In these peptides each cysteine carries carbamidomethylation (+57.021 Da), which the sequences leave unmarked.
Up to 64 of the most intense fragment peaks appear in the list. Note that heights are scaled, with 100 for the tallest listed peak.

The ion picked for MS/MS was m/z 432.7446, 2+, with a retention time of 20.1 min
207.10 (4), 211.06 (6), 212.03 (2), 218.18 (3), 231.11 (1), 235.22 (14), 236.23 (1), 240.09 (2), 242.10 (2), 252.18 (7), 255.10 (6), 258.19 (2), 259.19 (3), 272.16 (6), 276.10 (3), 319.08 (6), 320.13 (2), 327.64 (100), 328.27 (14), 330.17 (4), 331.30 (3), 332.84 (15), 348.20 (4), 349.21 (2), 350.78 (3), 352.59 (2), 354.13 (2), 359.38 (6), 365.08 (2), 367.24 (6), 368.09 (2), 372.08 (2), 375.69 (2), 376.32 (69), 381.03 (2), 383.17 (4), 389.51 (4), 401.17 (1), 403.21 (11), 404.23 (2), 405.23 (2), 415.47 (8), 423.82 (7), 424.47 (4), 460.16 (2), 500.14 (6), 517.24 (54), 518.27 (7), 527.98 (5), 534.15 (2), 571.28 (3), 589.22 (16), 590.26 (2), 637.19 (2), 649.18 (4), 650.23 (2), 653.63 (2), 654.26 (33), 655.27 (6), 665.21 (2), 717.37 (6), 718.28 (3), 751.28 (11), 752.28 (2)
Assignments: y2 +AK at 218.18; y5 +EEL at 589.22; y6 +K at 717.37; b2 +FK at 276.10; y5-H2O at 571.28; b2-NH3 at 259.19; b4-NH3 at 517.24; b4-NH3 iso1 at 518.27; y5 iso1 at 590.26
Proposed sequence: FKEELAK (prob. 99%)
Modified residues: none | Formula: C40H65N9O12 | Monoisotopic mass: 863.4753 Da | Precursor mass error: -0.7 ppm | Intensity explained: 19% | Bonds covered: 3 of 6 | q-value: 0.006 | Source protein: Spore coat protein W (cotW, Q08310)

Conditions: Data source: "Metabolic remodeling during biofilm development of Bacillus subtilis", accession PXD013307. The sample is from Bacillus subtilis subsp. subtilis NCIB 3610 = ATCC 6051 = DSM 10. Recorded for this sample: strain: NCIB 3610; material: pellicle biofilm cells; time: 28 h. Proteolysis: trypsin. Which fragmentation method? HCD. Expect fragment mass errors of up to 0.5 m/z.